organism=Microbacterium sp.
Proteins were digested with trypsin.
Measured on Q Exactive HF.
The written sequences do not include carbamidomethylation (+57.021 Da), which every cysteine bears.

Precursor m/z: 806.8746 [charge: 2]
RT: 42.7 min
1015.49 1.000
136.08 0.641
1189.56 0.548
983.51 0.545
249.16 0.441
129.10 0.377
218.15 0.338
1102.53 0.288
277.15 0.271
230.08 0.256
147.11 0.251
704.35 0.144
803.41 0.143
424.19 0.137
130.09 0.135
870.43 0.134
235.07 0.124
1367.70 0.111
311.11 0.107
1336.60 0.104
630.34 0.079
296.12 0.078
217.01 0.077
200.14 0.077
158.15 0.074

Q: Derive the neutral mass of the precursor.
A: Taking the proton mass 1.00728 off the m/z and then multiplying by 2 gives 1611.735 Da.

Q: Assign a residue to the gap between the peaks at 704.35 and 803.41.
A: Peak-to-peak difference 99.06; matches valine (V), residue mass 99.07.

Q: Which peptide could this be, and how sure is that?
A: IYM(ox)SSPDVGELEEK
Confidence in the match: almost certain, 99%

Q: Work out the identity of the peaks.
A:
m/z 147.11: y1
m/z 704.35: y6
m/z 803.41: y7
m/z 1015.49: y9
m/z 1102.53: y10
m/z 1189.56: y11
m/z 1336.60: y12
m/z 277.15: b2
m/z 424.19: b3
m/z 129.10: y1-H2O
m/z 130.09: y1-NH3
m/z 249.16: a2
m/z 235.07: int M(ox)S
m/z 311.11: int YM(ox)
m/z 136.08: Imm-Y